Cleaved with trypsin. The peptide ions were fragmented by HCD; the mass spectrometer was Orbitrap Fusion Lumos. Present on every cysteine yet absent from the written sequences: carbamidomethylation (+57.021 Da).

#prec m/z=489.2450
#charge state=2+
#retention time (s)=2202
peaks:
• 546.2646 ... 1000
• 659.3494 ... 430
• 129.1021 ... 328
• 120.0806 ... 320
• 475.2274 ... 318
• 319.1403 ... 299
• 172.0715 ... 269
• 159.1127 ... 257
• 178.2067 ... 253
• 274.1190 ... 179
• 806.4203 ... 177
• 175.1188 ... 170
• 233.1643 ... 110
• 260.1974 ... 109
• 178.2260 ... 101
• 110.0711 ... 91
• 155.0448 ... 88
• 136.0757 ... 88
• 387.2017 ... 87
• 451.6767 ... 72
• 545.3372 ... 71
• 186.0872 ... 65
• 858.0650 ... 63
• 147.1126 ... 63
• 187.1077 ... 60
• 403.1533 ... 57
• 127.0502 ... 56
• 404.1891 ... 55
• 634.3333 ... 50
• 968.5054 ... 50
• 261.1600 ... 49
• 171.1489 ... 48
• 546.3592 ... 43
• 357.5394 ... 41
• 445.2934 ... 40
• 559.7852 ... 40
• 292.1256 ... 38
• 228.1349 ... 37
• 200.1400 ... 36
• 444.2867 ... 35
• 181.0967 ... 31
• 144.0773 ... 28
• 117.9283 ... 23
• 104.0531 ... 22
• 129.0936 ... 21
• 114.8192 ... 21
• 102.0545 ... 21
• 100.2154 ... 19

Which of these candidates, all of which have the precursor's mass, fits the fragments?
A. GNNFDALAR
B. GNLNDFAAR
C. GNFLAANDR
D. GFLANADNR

Answer: C
The counts of b and y ions that match are 3 for A, 3 for B, 8 for C and 4 for D.

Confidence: confident, 99%
Explained peaks:
120.0806 imm. F
144.0773 a2
155.0448 b2-NH3
172.0715 b2
175.1188 y1
186.0872 int AN
233.1643 int FL-CO
261.1600 int FL
319.1403 b3
404.1891 y3
475.2274 y4
546.2646 y5
659.3494 y6
806.4203 y7